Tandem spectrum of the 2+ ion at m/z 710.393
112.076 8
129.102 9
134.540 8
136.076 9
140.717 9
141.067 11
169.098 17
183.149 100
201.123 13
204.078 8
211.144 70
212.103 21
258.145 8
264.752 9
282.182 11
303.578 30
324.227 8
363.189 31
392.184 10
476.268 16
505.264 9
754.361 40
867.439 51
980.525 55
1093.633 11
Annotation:
363.189	y3
476.268	y4
754.361	y6
867.439	y7
980.525	y8
1093.633	y9
129.102	y1-18
258.145	y2-18
141.067	b2-18
212.103	b3-18
169.098	int AP
183.149	int PI-28
201.123	int IS
211.144	int PI
282.182	int API
324.227	int PII
392.184	int LYD
505.264	int ILYD
136.076	imm. Y
Matches:
- ASAPIILYDISEK (99%)
Formula: C65H106N14O21; Calculated mass: 1418.7657 Da; Bond coverage: 6 of 12; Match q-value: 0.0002; Source protein: Fe-S cluster assembly protein SufD (PFDSM3638_06410, A0A5C0XNX1)

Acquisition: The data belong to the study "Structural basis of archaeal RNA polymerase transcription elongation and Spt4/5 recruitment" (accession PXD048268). Material from Pyrococcus furiosus was analysed. Sample conditions: strain: HisOnly; material: His-tag affinity eluate from cell lysate; genotype: plasmid expressing 6xHis-tag only; treatment: pulldown bait: His-tag only (control); time: 12 hours growth; medium: half-strength SME with yeast extract, peptone, pyruvate; setting: 95 °C, anaerobic. Cleaved with trypsin. Acquisition was done on Q Exactive HF.